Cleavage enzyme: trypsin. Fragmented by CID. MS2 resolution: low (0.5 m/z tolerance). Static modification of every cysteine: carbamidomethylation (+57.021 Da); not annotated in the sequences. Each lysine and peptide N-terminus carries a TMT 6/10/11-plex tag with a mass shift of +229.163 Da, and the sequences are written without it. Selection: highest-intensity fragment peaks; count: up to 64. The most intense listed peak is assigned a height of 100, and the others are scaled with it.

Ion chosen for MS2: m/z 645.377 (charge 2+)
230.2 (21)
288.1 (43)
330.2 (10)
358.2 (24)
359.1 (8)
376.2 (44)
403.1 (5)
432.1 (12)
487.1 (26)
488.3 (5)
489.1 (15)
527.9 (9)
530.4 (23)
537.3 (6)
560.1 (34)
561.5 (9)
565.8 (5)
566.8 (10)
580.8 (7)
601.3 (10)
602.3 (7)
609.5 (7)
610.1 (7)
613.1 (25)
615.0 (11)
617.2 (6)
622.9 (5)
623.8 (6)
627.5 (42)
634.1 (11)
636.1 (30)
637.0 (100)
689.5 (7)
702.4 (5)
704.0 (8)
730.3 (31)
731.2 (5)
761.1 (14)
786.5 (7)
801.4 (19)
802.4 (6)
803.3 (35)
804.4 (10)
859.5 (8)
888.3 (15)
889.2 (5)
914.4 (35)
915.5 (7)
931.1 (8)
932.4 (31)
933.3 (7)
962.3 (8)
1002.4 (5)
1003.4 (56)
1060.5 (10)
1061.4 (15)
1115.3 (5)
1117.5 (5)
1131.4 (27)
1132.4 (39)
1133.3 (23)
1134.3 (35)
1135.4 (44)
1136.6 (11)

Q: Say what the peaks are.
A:
330.2: a1
358.2: b1 or y1-H2O
376.2: y1
487.1: b2
488.3: b2 M+1
489.1: y2
560.1: y3
601.3: b3
636.1: precursor-H2O++
689.5: y4
730.3: b4
731.2: b4 M+1
801.4: b5
802.4: b5 M+1
803.3: y5
804.4: y5 M+1
914.4: b6
932.4: y6
933.3: y6 M+1

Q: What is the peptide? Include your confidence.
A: QENEALK
Probability correct: 0.99

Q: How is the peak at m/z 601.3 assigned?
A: The ion observed at m/z 601.3 is b3. It represents the first 3 residues (QEN), charge 1+.

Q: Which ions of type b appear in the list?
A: b2, b3, b4, b5 and b6.

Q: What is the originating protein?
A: TNFAIP3-interacting protein 1 (Tnip1, Q9WUU8, Mus musculus), residues 230 to 236.

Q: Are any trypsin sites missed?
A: No missed cleavages.